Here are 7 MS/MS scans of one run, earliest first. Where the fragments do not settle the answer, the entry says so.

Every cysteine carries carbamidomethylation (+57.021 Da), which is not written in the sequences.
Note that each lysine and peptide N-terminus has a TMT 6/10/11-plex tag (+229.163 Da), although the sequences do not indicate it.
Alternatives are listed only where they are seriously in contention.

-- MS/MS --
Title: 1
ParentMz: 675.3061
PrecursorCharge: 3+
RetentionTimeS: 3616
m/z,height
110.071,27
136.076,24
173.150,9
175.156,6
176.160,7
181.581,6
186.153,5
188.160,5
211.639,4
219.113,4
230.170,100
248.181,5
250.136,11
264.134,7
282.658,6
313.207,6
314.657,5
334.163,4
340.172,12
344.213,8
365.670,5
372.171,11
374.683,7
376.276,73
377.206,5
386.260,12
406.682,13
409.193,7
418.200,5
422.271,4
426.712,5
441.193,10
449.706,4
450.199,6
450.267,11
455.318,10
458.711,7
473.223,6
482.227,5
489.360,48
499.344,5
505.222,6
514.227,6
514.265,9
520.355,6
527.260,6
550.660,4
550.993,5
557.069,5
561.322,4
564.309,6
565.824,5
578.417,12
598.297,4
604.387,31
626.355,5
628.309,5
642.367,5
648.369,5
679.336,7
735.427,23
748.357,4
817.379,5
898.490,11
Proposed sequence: M(+15.99)HNDS(+79.97)SQYMDLK as its M+1 isotope (95%)
Molecular formula: C76[13C]8H134N19[15N]2O30PS2
What each peak is: 230.17 is whole tag; 376.28 is y1; 489.36 is y2; 604.39 is y3; 110.07 is H immonium; 136.08 is Y immonium; 735.43 is y4; 406.68 is b5-H3PO4^2; 898.49 is y5; 450.27 is b2-CH4SO; 372.17 is b4^2; 514.27 is b2; 679.34 is b4-CH4SO; 564.31 is b3-CH4SO; 450.20 is b6-H3PO4^2; 514.23 is b7-H3PO4^2; 314.66 is b3^2; 377.21 is b1; 628.31 is b3

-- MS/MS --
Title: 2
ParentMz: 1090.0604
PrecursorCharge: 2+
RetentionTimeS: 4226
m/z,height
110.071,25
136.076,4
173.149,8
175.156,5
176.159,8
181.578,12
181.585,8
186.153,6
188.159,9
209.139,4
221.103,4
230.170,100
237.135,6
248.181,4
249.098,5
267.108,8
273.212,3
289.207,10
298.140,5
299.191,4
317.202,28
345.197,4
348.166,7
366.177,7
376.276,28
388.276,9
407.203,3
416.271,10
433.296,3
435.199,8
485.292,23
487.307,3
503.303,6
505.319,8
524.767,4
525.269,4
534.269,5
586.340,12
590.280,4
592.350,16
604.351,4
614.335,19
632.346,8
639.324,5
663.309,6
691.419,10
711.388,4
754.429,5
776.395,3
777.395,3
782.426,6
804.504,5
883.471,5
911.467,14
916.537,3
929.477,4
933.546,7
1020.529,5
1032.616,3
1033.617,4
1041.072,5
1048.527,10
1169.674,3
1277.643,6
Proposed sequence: SVS(+79.97)EPAEHVEIVSEK as its M+1 isotope (99%)
Molecular formula: C86[13C]8H155N20[15N]2O34P
What each peak is: 230.17 is whole tag; 317.20 is b1; 376.28 is y1; 110.07 is H immonium; 485.29 is b3-H3PO4; 614.34 is b4-H3PO4; 592.35 is y3; 911.47 is b7-H3PO4; 416.27 is b2; 289.21 is a1; 1048.53 is b8-H3PO4; 691.42 is y4; 388.28 is a2; 267.11 is int. EH; 435.20 is int. PAEH; 505.32 is y2; 933.55 is y6; 366.18 is int. EHV; 348.17 is int. EHV-H2O; 782.43 is b6-H3PO4; 663.31 is int. PAEHVE; 237.14 is int. HV; 298.14 is int. EPA; 249.10 is int. EH-H2O; 534.27 is int. PAEHV; 804.50 is y5; 209.14 is int. HV-CO; 525.27 is b8-H3PO4^2 isotope; 1033.62 is y7 isotope; 711.39 is b5-H3PO4; 524.77 is b8-H3PO4^2; 1032.62 is y7; 1169.67 is y8; 487.31 is y2-H2O

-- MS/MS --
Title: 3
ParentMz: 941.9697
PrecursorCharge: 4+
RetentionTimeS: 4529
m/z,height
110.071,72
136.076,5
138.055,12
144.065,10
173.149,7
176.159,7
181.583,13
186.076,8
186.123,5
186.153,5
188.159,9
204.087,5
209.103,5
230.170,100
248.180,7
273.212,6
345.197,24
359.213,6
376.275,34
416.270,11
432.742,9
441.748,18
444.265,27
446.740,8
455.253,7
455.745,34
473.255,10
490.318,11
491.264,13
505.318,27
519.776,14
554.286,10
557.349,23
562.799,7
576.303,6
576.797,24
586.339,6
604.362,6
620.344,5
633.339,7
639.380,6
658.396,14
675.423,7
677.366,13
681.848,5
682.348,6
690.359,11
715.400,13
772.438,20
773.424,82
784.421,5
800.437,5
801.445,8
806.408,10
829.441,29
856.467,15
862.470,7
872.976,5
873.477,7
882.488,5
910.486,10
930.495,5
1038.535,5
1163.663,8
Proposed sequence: DVITN(+0.98)HAGNINVNS(+79.97)ENGSNVEIKEGDEK (90%)
Molecular formula: C146[13C]12H258N40[15N]3O60P
What each peak is: 230.17 is whole tag; 773.42 is b5; 110.07 is H immonium; 376.28 is y1; 455.75 is b6^2; 444.27 is b2; 505.32 is y2; 345.20 is b1; 576.80 is b9^2; 557.35 is b3; 658.40 is b4; 519.78 is b8^2; 491.26 is b7^2; 677.37 is y4; 416.27 is a2; 690.36 is b11^2; 806.41 is y5; 910.49 is b6; 801.45 is y10-NH3^2; 446.74 is b6-H2O^2; 1163.66 is y6; 633.34 is b10^2; 873.48 is y12-NH3^2; 682.35 is b11-NH3^2 isotope; 1038.54 is b8; 209.10 is int. HA; 872.98 is y12-H2O^2; 930.50 is y13-NH3^2; 620.34 is y3; 681.85 is b11-NH3^2; 882.49 is a6

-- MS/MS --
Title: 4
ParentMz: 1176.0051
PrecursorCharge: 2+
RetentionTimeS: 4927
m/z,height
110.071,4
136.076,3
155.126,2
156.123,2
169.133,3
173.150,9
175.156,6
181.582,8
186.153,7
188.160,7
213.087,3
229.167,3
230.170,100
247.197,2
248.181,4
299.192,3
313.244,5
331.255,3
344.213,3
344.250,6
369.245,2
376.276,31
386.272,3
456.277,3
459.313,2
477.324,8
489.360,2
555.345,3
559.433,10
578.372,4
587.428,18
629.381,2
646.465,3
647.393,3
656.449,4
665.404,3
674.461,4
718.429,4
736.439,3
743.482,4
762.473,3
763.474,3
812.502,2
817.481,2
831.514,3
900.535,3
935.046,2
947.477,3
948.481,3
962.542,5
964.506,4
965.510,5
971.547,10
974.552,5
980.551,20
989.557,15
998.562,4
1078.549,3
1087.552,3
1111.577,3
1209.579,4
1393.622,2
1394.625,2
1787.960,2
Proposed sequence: KSS(+79.97)S(+79.97)CS(+79.97)S(+79.97)LASTTK (60%); else KSS(+79.97)S(+79.97)CSS(+79.97)LAS(+79.97)TTK (5%); else KSS(+79.97)SCS(+79.97)S(+79.97)LAS(+79.97)TTK (5%); else KSS(+79.97)S(+79.97)CS(+79.97)SLAS(+79.97)TTK (5%); else anything else (25%)
The fragments leave the site open.
What each peak is (top candidate): 230.17 is whole tag; 376.28 is y1; 587.43 is b1; 559.43 is a1; 477.32 is y2; 718.43 is y5-H2O; 743.48 is b3-H3PO4; 674.46 is b2; 656.45 is b2-H2O; 578.37 is y3; 647.39 is y4-H2O; 665.40 is y4; 646.47 is a2; 831.51 is y6-H2O; 736.44 is y5; 459.31 is y2-H2O

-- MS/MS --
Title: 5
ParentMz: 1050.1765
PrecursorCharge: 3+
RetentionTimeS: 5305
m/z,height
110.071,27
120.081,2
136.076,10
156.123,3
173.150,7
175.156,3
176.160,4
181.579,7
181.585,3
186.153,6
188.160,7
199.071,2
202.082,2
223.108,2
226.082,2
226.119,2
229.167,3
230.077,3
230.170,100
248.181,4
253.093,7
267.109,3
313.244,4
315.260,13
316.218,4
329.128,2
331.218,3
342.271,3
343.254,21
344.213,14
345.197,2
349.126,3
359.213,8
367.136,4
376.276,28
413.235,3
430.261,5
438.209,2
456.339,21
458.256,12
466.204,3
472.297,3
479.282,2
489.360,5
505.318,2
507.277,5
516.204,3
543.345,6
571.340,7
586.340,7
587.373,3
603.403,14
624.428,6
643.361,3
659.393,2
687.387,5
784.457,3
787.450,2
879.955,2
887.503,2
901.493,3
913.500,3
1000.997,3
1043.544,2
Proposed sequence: ILPACEENDNS(+79.97)IHDNVVNSNNIK as its M+1 isotope (65%); else ILPACEENDNSIHDNVVNS(+79.97)NNIK as its M+1 isotope (5%); else ILPACEENDNS(+79.97)IHDNVVNSN(+0.98)NIK (5%); else anything else (25%)
What each peak is (top candidate): 230.17 is whole tag; 376.28 is y1; 110.07 is H immonium; 343.25 is b1; 456.34 is b2; 603.40 is y3; 315.26 is a1; 624.43 is b4; 489.36 is y2; 367.14 is int. HDN; 901.49 is y6-NH3; 913.50 is b6; 784.46 is b5; 466.20 is int. HDNV; 329.13 is int. PAC; 787.45 is y5-NH3

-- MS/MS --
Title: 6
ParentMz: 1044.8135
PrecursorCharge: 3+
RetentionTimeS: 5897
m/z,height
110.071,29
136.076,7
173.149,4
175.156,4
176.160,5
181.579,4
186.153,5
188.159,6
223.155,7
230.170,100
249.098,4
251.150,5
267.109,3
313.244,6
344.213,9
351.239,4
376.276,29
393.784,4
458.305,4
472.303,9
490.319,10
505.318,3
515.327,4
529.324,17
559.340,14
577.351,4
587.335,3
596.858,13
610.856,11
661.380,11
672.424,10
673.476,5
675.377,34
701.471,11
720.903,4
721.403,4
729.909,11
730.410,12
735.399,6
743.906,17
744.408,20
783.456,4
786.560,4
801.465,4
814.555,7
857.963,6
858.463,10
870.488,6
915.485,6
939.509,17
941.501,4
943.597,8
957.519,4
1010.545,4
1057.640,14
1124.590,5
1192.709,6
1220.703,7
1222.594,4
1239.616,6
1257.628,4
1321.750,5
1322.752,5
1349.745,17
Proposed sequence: NKIENYEHIDNAS(+79.97)S(+79.97)EIS(+79.97)NK (85%); else anything else (15%)
Molecular formula: C116[13C]12H208N30[15N]3O51P3
What each peak is: 230.17 is whole tag; 675.38 is b7^2; 110.07 is H immonium; 376.28 is y1; 744.41 is b8^2 isotope; 1349.75 is b7; 743.91 is b8^2; 529.32 is b5^2; 1057.64 is b5; 559.34 is y3-H3PO4; 701.47 is b2; 610.86 is b6^2; 672.42 is y4-H3PO4; 490.32 is y2; 858.46 is b10^2 isotope; 472.30 is b4^2; 344.21 is b1; 943.60 is b4; 223.16 is int. HI-CO; 136.08 is Y immonium; 1220.70 is b6; 814.56 is b3; 1192.71 is a6; 857.96 is b10^2; 735.40 is b8-NH3^2; 1322.75 is a7 isotope; 673.48 is a2; 1321.75 is a7; 251.15 is int. HI; 786.56 is a3; 801.47 is y5-H3PO4; 941.50 is b12-H2O^2; 351.24 is b2^2; 249.10 is int. EH-H2O; 267.11 is int. EH

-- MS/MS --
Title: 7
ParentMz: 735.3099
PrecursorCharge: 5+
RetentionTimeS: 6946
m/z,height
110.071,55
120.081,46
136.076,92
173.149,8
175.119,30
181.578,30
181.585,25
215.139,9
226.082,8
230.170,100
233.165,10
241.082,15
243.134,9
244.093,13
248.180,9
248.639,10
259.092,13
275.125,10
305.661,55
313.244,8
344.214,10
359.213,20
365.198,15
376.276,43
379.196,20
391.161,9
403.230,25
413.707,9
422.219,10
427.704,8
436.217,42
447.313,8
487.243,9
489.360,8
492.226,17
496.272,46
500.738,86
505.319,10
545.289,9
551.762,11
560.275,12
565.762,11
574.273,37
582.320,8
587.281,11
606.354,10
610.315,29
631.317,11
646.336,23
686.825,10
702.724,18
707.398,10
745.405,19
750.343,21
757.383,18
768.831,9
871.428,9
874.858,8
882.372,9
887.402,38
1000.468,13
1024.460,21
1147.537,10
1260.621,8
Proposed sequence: EHNFNEFLEEEYNNMNEHHHYS(+79.97)DVER as its M+1 isotope (95%)
Molecular formula: C152[13C]4H217N43[15N]O56PS
What each peak is: 230.17 is whole tag; 136.08 is Y immonium; 500.74 is b6^2; 110.07 is H immonium; 305.66 is b3^2; 120.08 is F immonium; 496.27 is b2; 436.22 is b5^2; 887.40 is y7-H3PO4; 574.27 is b7^2; 175.12 is y1; 610.32 is b3; 403.23 is y3; 750.34 is y6-H3PO4; 1024.46 is y8-H3PO4; 379.20 is b4^2; 359.21 is b1; 757.38 is b4; 492.23 is b6-NH3^2; 241.08 is int. EE-H2O; 259.09 is int. EE; 244.09 is int. NE; 1000.47 is b6; 565.76 is b7-NH3^2; 587.28 is y5-H3PO4; 686.83 is b9-NH3^2; 1147.54 is b7; 275.13 is int. HH; 248.64 is b2^2; 391.16 is int. FNE; 871.43 is b5; 215.14 is int. LE-CO; 882.37 is y14-H3PO4^2; 243.13 is int. LE; 427.70 is b5-NH3^2; 582.32 is a3; 226.08 is int. NE-H2O; 1260.62 is b8

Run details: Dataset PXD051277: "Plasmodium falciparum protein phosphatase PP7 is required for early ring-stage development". Taxon: Plasmodium falciparum 3D7. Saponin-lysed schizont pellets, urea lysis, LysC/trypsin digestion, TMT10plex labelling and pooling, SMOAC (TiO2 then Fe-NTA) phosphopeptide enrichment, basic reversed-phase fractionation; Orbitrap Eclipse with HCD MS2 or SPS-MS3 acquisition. Sample details: strain: 3D7 DiCre PP7-HA:loxP; material: schizonts (saponin-lysed parasite pellet); medium: RPMI 1640 with Albumax II in human erythrocytes; extract: SMOAC phosphopeptide enrichment, basic reversed-phase fractionation; tmt channels: vehicle (DMSO) vs rapamycin-induced PP7 disruption, 5 each; fraction: fraction 4. The peptides result from digestion with trypsin. Fragmentation by HCD; spectra measured on Orbitrap Eclipse.